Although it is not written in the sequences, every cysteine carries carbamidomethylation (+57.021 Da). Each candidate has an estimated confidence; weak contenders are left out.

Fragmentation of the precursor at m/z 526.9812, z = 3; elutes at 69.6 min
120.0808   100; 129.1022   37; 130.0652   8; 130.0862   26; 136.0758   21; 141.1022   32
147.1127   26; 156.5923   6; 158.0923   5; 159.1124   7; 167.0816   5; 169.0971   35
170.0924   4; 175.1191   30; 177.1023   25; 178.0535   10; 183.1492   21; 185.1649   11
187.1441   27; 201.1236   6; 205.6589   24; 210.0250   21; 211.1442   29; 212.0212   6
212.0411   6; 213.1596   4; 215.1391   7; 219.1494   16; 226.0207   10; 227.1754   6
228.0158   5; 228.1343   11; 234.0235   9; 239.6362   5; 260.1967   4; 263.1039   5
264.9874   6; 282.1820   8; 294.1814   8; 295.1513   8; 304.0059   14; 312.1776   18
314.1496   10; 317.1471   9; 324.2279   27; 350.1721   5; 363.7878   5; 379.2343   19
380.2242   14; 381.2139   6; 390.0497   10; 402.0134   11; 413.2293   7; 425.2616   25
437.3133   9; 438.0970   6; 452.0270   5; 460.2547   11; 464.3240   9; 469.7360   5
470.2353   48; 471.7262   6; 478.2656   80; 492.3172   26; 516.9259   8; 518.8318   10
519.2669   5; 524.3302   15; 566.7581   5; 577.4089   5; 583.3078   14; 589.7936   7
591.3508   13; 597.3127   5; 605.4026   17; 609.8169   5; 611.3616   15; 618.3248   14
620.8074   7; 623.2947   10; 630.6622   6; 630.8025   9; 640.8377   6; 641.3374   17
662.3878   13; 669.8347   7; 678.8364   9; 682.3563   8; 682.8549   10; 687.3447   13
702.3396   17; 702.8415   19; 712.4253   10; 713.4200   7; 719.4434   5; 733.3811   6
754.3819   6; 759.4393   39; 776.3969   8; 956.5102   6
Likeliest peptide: PAPLLLNTPAIPSFK
Certainty: 99%
Modifications: none; Mass error: +2.3 ppm; Bonds covered: 12 of 14; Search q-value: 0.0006; Protein: Alpha-methylacyl-CoA racemase (AMACR, Q9UHK6); Location: 327-341; Observed mass: 1577.922 Da
What each peak is:
* 120.0808 = immonium F
* 129.1022 = y1-H2O
* 130.0862 = y1-NH3
* 141.1022 = a2
* 147.1127 = y1
* 169.0971 = b2
* 239.6362 = y4 2+
* 282.1820 = internal-APL
* 294.1814 = y2
* 324.2279 = internal-PLL
* 379.2343 = b4
* 380.2242 = y7 2+
* 381.2139 = y3
* 437.3133 = internal-PLLL
* 460.2547 = y4-H2O
* 464.3240 = a5
* 478.2656 = y4
* 492.3172 = b5
* 577.4089 = a6
* 591.3508 = y5
* 605.4026 = b6
* 662.3878 = y6
* 719.4434 = b7
* 759.4393 = y7

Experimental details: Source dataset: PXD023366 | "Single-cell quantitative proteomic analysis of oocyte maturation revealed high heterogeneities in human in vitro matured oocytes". The sample is from Homo sapiens. Conditions of this sample: material: oocyte (single cell); time: metaphase II; treatment: in vivo maturation. Protein cleavage by trypsin. Fragmentation: HCD; instrument: Q Exactive HF.